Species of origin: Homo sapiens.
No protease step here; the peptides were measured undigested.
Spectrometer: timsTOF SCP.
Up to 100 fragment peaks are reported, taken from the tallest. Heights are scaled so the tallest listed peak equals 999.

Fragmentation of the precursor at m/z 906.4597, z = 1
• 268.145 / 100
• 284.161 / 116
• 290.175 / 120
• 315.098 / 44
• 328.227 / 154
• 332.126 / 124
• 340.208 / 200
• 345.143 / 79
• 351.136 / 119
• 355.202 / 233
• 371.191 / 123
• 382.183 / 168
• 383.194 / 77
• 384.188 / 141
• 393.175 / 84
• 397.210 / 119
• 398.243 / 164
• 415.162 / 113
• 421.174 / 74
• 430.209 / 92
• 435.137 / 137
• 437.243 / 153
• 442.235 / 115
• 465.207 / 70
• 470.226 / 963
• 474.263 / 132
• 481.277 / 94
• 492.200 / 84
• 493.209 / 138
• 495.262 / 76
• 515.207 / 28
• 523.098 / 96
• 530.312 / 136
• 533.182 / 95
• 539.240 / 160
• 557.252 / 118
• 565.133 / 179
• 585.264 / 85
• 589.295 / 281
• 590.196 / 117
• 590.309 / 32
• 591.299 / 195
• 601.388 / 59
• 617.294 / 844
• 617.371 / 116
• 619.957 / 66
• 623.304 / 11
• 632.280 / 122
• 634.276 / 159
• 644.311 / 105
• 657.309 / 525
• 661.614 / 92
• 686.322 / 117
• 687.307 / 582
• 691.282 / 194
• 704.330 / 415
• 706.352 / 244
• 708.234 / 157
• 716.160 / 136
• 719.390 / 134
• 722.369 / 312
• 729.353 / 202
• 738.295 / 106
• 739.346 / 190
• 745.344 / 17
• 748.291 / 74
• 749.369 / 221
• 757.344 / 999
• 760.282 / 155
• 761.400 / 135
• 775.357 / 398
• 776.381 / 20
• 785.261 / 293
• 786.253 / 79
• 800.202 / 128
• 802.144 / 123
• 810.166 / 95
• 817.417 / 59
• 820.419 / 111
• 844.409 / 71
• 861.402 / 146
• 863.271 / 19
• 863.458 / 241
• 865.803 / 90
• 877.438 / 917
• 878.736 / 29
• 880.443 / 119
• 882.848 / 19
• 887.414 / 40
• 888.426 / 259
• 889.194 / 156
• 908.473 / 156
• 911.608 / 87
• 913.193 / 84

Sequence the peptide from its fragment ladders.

For the precursor at m/z 906.4597 in charge state 1+, the neutral mass is 905.452 Da.

y ladder as read from the C-terminus, with water plus a proton (19.018) as the base:
y ion 290.175: +271.157 = a stretch that the mass alone does not identify
y ion 437.243: +147.068 = F
y ion 623.304: +186.061 = a gap consistent with W, or A + D, or E + G
y ion 722.369: +99.065 = V
What remains between the final y ion and the whole peptide (MH+)? 184.09 = a gap consistent with P + S

b series | from N-terminus | start H+ (1.007):
b ion 284.161: +283.154 = a stretch that the mass alone does not identify
b ion 355.202: +71.041 = A
b ion 470.226: +115.024 = D
b ion 617.294: +147.068 = F
b ion 704.330: +87.036 = S
b ion 775.357: +71.027 = A
Remainder from the last b ion to MH+ minus water: 113.09 = L/I

Result: <184.09>VADFSAL, incomplete where a mass is shown. L stands for leucine or isoleucine, which have the same mass.

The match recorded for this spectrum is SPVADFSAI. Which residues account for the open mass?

184.09 = SP (calculated 184.085)
Peptide mass: 905.449 Da (calculated).

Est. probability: 95%
Fragment assignments:
284.161	b(3)
290.175	y(3)
355.202	b(4)
383.194	PVAD internal
421.174	ADFS internal
437.243	y(4)
442.235	a(5)
470.226	b(5)
589.295	a(6)
617.294	b(6)
623.304	y(6)
686.322	b(7)-H2O
704.330	b(7)
722.369	y(7)
757.344	b(8)-H2O
775.357	b(8)
888.426	precursor-H2O